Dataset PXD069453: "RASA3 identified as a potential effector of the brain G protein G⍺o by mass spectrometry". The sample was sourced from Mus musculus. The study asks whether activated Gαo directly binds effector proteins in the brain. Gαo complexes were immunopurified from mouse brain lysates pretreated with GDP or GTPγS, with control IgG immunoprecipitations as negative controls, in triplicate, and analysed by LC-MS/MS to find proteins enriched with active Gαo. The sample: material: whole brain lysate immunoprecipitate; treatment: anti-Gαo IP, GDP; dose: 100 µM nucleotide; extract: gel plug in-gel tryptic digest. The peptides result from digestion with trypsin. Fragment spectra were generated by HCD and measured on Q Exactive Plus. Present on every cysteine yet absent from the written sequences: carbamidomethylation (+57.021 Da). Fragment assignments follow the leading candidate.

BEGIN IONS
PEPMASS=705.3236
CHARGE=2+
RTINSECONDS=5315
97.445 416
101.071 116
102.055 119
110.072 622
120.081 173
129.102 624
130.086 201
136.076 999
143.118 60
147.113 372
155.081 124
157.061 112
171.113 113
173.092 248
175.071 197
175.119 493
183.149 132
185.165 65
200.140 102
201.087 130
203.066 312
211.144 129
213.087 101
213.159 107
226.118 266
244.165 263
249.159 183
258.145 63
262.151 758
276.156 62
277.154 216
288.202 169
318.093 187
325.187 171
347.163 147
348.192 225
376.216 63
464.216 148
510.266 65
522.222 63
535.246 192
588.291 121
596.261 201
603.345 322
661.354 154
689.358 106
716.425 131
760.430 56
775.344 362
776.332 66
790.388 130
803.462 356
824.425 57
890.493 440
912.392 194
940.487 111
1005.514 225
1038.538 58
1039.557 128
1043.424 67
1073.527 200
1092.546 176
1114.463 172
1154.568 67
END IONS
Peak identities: 102.055 is immonium E, 175.071 is a2, 175.119 is y1, 203.066 is b2, 288.202 is y2, 318.093 is b3, 603.345 is y5, 716.425 is y6, 803.462 is y7, 890.493 is y8, 1005.514 is y9, 1092.546 is y10
Top hit: SDDSDSSLSEVLR, probability 0.99
Modifications: none
Chemical formula: C55H92N16O27
Monoisotopic mass: 1408.6318 Da
Share of listed intensity explained: 24%
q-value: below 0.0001
Protein: Kinesin-like protein KIF21B (Kif21b, Q9QXL1)
Location: 1271-1283
Organism: Mus musculus
Precursor neutral mass: 1408.633 Da
Order not fixed by the main ion series: S1-D2, S9-V11